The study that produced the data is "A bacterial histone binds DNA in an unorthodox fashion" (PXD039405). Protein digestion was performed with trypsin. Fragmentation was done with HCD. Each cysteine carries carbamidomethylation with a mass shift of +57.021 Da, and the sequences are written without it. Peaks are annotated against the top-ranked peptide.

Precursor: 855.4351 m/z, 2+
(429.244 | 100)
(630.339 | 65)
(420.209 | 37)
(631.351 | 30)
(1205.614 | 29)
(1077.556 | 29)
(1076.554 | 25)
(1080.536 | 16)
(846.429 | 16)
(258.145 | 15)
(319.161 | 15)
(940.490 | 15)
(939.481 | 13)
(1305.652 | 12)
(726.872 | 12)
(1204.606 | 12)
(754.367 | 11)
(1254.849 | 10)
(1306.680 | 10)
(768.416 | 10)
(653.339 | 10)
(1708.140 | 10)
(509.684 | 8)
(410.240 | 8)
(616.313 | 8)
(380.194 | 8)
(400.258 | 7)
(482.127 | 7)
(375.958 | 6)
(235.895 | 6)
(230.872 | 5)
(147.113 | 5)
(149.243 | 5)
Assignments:
147.113 y1
258.145 b3
319.161 y3
420.209 y4
616.313 b7-18
630.339 y6
653.339 y13^2
726.872 y14^2
846.429 precursor-18^2
939.481 y9
940.490 y9 isotope
1076.554 y10
1077.556 y10 isotope
1080.536 b11
1204.606 y12
1305.652 y13
Potential peptides: {"TGVFTGAHATHPITGDK": 0.99}
Modified residues: none; Monoisotopic mass: 1708.8533 Da; Precursor error: +1.4 ppm; Backbone bonds with an ion: 9 of 16; Source protein: Leucine--tRNA ligase (leuS, Q6MQU3); Protein positions: 300-316; Organism: Bdellovibrio bacteriovorus; Observed mass: 1708.856 Da; Order not fixed by the main ion series: T1-V3, G6-A7, A9-H11, P12-I13, G15-D16